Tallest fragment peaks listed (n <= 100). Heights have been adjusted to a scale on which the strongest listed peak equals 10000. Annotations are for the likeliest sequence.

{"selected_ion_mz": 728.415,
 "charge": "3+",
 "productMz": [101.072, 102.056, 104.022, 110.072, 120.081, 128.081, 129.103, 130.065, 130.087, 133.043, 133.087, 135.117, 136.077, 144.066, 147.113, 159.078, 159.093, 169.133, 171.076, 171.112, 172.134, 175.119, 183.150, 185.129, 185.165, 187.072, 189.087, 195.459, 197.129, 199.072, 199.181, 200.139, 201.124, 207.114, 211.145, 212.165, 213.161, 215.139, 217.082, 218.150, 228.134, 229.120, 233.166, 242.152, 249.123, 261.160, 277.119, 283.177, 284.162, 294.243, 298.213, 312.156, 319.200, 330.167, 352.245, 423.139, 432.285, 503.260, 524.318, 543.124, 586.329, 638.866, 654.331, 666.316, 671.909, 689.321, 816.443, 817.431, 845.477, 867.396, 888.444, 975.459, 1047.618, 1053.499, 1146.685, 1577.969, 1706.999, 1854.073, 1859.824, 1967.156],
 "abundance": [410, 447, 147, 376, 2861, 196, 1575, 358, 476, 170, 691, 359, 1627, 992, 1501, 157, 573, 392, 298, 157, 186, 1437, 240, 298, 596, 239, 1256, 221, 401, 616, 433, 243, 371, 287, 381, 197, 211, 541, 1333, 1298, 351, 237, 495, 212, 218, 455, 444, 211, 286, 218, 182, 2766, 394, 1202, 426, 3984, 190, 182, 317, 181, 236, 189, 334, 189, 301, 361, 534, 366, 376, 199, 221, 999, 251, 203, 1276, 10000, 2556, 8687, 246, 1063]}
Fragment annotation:
ion	m/z
immonium E	102.056
immonium F	120.081
y1-H2O+	129.103
y1-NH3+	130.087
y1+	147.113
int(PL-CO)	183.150
int(LV-CO)	185.165
a2+	189.087
int(TI-H2O)	197.129
b2-H2O+	199.072
y2-H2O+	200.139
y2-NH3+	201.124
int(PL)	211.145
int(LV)	213.161
int(TI)	215.139
b2+	217.082
y2+	218.150
int(VE)	229.120
int(IF-CO)	233.166
int(FE-CO)	249.123
int(IF)	261.160
int(FE)	277.119
b3-H2O+	312.156
y3+	319.200
b3+	330.167
y4+	432.285
y14+	1577.969
y15+	1706.999
y16+	1854.073
y17+	1967.156
Peptide matches:
1. DTIFEPLVERPLLEVLTAK - fairly confident, 90%
PTMs: none
Chemical formula: C101H167N23O30
Calculated monoisotopic mass: 2182.2249 Da
Cleavages seen: 8 of 18
Measured neutral mass: 2182.223 Da
Stretches of unproven order: D1-T2, P6-V15

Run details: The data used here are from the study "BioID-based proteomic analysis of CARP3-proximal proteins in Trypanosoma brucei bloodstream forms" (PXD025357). The biological source of the sample is Trypanosoma brucei. Sample conditions: material: cells; time: bloodstream form. Proteins were cut into peptides with trypsin. The mass spectrometer used for acquisition was Q Exactive. Charge deconvolution was applied to those fragments whose charge was readable.